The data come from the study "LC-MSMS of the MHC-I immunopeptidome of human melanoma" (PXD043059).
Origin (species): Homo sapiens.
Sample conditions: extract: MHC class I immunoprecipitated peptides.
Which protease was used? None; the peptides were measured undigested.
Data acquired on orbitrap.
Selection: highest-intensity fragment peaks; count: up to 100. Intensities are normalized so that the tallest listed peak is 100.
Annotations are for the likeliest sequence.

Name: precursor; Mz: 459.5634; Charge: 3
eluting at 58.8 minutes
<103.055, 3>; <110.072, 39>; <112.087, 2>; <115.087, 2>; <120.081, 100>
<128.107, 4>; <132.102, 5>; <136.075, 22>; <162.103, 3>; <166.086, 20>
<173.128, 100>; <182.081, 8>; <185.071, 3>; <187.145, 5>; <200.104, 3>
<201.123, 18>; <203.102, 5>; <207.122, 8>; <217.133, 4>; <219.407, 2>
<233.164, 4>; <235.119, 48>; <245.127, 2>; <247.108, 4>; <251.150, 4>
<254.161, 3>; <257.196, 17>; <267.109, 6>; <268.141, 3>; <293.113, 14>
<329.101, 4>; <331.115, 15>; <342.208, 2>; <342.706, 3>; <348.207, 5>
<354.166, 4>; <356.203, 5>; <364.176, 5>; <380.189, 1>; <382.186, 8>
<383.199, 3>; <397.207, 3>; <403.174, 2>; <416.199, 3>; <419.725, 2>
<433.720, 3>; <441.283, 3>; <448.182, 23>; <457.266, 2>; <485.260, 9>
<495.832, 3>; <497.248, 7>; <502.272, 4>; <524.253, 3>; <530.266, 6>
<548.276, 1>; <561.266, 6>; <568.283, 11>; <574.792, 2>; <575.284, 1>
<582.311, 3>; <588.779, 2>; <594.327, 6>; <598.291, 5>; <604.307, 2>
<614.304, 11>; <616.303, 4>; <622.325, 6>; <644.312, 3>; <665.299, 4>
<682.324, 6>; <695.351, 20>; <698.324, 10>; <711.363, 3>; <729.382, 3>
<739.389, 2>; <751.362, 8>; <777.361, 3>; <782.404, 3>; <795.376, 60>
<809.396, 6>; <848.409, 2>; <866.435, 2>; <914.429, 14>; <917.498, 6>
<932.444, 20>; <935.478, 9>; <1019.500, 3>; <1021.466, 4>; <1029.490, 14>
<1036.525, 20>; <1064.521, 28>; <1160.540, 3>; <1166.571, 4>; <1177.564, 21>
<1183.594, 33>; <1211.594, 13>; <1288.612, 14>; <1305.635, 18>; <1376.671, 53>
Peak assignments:
* 166.09 = y1
* 598.29 = y4
* 695.35 = y5
* 809.40 = y6
* 1021.47 = y8
* 1177.56 = y9
* 1305.64 = y10
* 200.10 = b2
* 356.20 = b3
* 568.28 = b5
* 682.32 = b6
* 935.48 = b8
* 1064.52 = b9
* 1211.59 = b10
* 1160.54 = y9-NH3
* 1288.61 = y10-NH3
* 644.31 = y10-H2O(2+)
* 665.30 = b6-NH3
* 524.25 = b9-NH3(2+)
* 1036.53 = a9
* 1183.59 = a10
* 1376.67 = precursor
* 497.25 = int. QRPD
* 112.09 = immonium R-NH3
* 120.08 = immonium F
Top hit: AQRPDNPREFF 0.99
Molecular formula: C61H89N19O18 | Error: +3.7 ppm | Intensity explained: 39% | Backbone bonds with an ion: 9 of 10 | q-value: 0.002 | Precursor neutral mass: 1375.668 Da